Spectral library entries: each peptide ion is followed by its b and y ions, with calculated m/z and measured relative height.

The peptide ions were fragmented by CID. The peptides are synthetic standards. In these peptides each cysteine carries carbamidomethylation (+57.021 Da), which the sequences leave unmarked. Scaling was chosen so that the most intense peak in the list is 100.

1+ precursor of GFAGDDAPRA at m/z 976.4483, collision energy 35
1) 343.2088:13 = y3
2) 414.2459:100 = y4
3) 448.1827:1 = b5
4) 529.2729:43 = y5
5) 634.2467:2 = b7
6) 644.2998:2 = y6
7) 701.3213:44 = y7
8) 772.3584:4 = y8
9) 887.4006:63 = b9
10) 919.4268:1 = y9

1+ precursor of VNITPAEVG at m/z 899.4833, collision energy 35
1) 375.1874:1 = y4
2) 428.2504:3 = b4
3) 472.2402:38 = y5
4) 525.3031:1 = b5
5) 573.2878:7 = y6
6) 596.3402:6 = b6
7) 686.3719:3 = y7
8) 725.3828:40 = b7
9) 800.4149:2 = y8
10) 824.4512:100 = b8

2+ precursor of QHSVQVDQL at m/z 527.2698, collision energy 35
1) 226.6162:3 = b4^2
2) 260.1605:11 = y2
3) 266.1248:2 = b2
4) 340.1797:3 = b6^2
5) 353.1568:2 = b3
6) 375.1874:38 = y3
7) 397.6932:25 = b7^2
8) 452.2252:21 = b4
9) 461.7225:100 = b8^2
10) 474.2558:18 = y4
11) 580.2838:26 = b5
12) 602.3144:10 = y5
13) 679.3522:72 = b6
14) 701.3828:1 = y6
15) 788.4149:2 = y7
16) 794.3792:21 = b7
17) 922.4377:7 = b8

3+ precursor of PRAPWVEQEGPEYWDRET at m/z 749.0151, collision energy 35
1) 254.1611:8 = b2
2) 304.6688:4 = b5^2
3) 325.1983:5 = b3
4) 353.6614:3 = y5^2
5) 354.2030:8 = b6^2
6) 405.2092:20 = y3
7) 418.7243:14 = b7^2
8) 435.1931:5 = y6^2
9) 482.7536:23 = b8^2
10) 520.2361:44 = y4
11) 547.2749:51 = b9^2
12) 548.2407:73 = y8^2
13) 575.7856:70 = b10^2
14) 576.7515:70 = y9^2
15) 608.3303:28 = b5
16) 624.3120:15 = b11^2
17) 641.2728:29 = y10^2
18) 688.8333:49 = b12^2
19) 705.3021:35 = y11^2
20) 706.3155:89 = y5
21) 707.3987:100 = b6
22) 770.3650:58 = b13^2
23) 819.3575:10 = y13^2
24) 836.4413:47 = b7
25) 863.4046:34 = b14^2
26) 869.3788:61 = y6
27) 912.3972:8 = y14^2
28) 920.9181:20 = b15^2
29) 960.9236:13 = y15^2
30) 964.4999:30 = b8
31) 996.4421:16 = y16^2
32) 998.4214:30 = y7
33) 1063.4900:52 = b17^2
34) 1074.4927:4 = y17^2
35) 1093.5425:46 = b9
36) 1095.4741:61 = y8
37) 1150.5640:38 = b10
38) 1152.4956:68 = y9
39) 1281.5382:33 = y10
40) 1376.6593:3 = b12
41) 1409.5968:3 = y11
42) 1538.6394:4 = y12
43) 1539.7227:3 = b13

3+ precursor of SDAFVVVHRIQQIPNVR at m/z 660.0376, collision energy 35
1) 203.0663:2 = b2
2) 274.1034:9 = b3
3) 421.1718:9 = b4
4) 485.2831:9 = y4
5) 506.2722:6 = b9^2
6) 520.2402:18 = b5
7) 562.3384:16 = y9^2
8) 562.8142:20 = b10^2
9) 598.3671:4 = y5
10) 619.3086:6 = b6
11) 626.8435:7 = b11^2
12) 630.8678:32 = y10^2
13) 680.4020:46 = y11^2
14) 690.8727:6 = b12^2
15) 718.3770:4 = b7
16) 726.4257:5 = y6
17) 729.9362:98 = y12^2
18) 747.4148:9 = b13^2
19) 779.4705:100 = y13^2
20) 852.9626:33 = b15^2
21) 854.4843:14 = y7
22) 855.4359:8 = b8
23) 888.5232:17 = y15^2
24) 902.4968:4 = b16^2
25) 946.0367:1 = y16^2
26) 967.5684:3 = y8

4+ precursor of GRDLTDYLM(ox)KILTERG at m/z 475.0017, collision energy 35
1) 232.1404:7 = y2
2) 272.1479:16 = b5^2
3) 288.1610:7 = y5^2
4) 321.8479:2 = y8^3
5) 329.1568:22 = b3
6) 359.5426:16 = y9^3
7) 361.1830:10 = y3
8) 403.8693:5 = b10^3
9) 411.1931:62 = b7^2
10) 413.8970:40 = y10^3
11) 441.5640:28 = b11^3
12) 442.2408:12 = b4
13) 452.2393:50 = y11^3
14) 462.2307:86 = y4
15) 467.7351:17 = b8^2
16) 482.2682:26 = y8^2
17) 485.9219:3 = y12^3
18) 512.9412:14 = b13^3
19) 538.8102:62 = y9^2
20) 541.2527:7 = b9^2
21) 543.2885:17 = b5
22) 575.3148:40 = y5
23) 605.3002:43 = b10^2
24) 607.9891:9 = b15^3
25) 620.3419:38 = y10^2
26) 658.3155:29 = b6
27) 661.8423:100 = b11^2
28) 677.8554:31 = y11^2
29) 688.3988:2 = y6
30) 718.3843:10 = b12^2
31) 728.3792:3 = y12^2
32) 821.3788:12 = b7

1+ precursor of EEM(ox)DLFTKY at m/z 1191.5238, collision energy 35
1) 406.1279:11 = b3
2) 411.2238:18 = y3
3) 521.1548:7 = b4
4) 558.2922:64 = y4
5) 634.2389:62 = b5
6) 671.3763:100 = y5
7) 781.3073:64 = b6
8) 786.4033:10 = y6
9) 882.3550:65 = b7
10) 933.4387:43 = y7
11) 1010.4500:35 = b8
12) 1062.4812:18 = y8

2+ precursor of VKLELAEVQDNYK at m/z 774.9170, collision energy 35
1) 228.1707:4 = b2
2) 310.1761:4 = y2
3) 341.2547:9 = b3
4) 383.6901:1 = y6^2
5) 424.2191:21 = y3
6) 441.7684:2 = b8^2
7) 448.2114:1 = y7^2
8) 470.2973:10 = b4
9) 539.2460:23 = y4
10) 540.2720:7 = y9^2
11) 563.3112:2 = b10^2
12) 583.3813:27 = b5
13) 620.3326:2 = b11^2
14) 654.4185:34 = b6
15) 661.3353:5 = y11^2
16) 667.3046:38 = y5
17) 701.8643:6 = b12^2
18) 725.3828:43 = y12^2
19) 766.3730:44 = y6
20) 783.4611:10 = b7
21) 882.5295:31 = b8
22) 895.4156:68 = y7
23) 966.4527:100 = y8
24) 1010.5881:17 = b9
25) 1079.5367:56 = y9
26) 1125.6150:25 = b10
27) 1208.5793:43 = y10
28) 1239.6580:7 = b11
29) 1321.6635:84 = y11
30) 1402.7213:10 = b12